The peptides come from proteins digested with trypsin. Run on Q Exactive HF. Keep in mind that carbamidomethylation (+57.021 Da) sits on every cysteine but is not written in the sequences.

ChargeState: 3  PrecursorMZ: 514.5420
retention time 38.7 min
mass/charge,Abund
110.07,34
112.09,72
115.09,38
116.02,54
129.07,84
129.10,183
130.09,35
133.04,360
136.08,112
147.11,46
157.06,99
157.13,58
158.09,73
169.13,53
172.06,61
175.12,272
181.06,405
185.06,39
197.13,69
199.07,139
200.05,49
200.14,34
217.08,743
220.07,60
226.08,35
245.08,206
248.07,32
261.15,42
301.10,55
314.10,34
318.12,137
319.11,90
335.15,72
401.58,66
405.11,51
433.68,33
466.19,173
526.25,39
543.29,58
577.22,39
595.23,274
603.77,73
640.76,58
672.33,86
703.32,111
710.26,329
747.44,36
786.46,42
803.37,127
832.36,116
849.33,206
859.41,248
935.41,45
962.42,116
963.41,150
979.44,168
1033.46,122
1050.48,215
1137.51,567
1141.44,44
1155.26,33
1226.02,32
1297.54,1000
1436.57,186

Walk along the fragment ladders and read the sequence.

The precursor has m/z 514.5420 and charge 3+, which gives a neutral mass of 1540.604 Da.

Stepping through the y ions from the C-terminus, beginning from water plus a proton (19.018):
y1 175.12: +156.10 = R
y2 335.15: +160.03 = C(+57.02)
y3 466.19: +131.04 = M
y4 595.23: +129.04 = E
y5 710.26: +115.03 = D
y7 979.44: +269.18 = a mass that would fit L/I + R
y8 1050.48: +71.04 = A
y9 1137.51: +87.03 = S
y10 1297.54: +160.03 = C(+57.02)
Whole peptide (MH+) minus the last y ion: 244.07 = a mass that would fit D + E, or M(+15.99) + P

The b series goes from the N-terminus, and its starting value is a proton (1.007):
b2 245.08: +244.07 = a mass that would fit D + E, or M(+15.99) + P
b3 405.11: +160.03 = C(+57.02)
b(n) 832.36: +427.25 = a gap, left open

Partial sequence: [244.07 Da]CSA[269.18 Da]DEMCR.

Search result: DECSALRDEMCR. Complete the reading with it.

DE weighs 244.070, for the gap of 244.07.
LR weighs 269.185, for the gap of 269.18.
Calculated mass 1540.607 Da; observed 1540.604 Da.

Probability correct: 0.99
Marked peaks:
1297.54 y10
217.08 a2
1137.51 y9
133.04 immonium C(cam)
710.26 y5
595.23 y4
175.12 y1
1050.48 y8
245.08 b2
849.33 y6-NH3
466.19 y3
979.44 y7
318.12 y2-NH3
1033.46 y8-NH3
832.36 b7
962.42 y7-NH3
319.11 int. CSA
158.09 y1-NH3
112.09 immonium R-NH3
335.15 y2
220.07 int. CS-CO
640.76 y10-NH3 2+
301.10 int. CSA-H2O
405.11 b3
577.22 y4-H2O
433.68 y6 2+
248.07 int. CS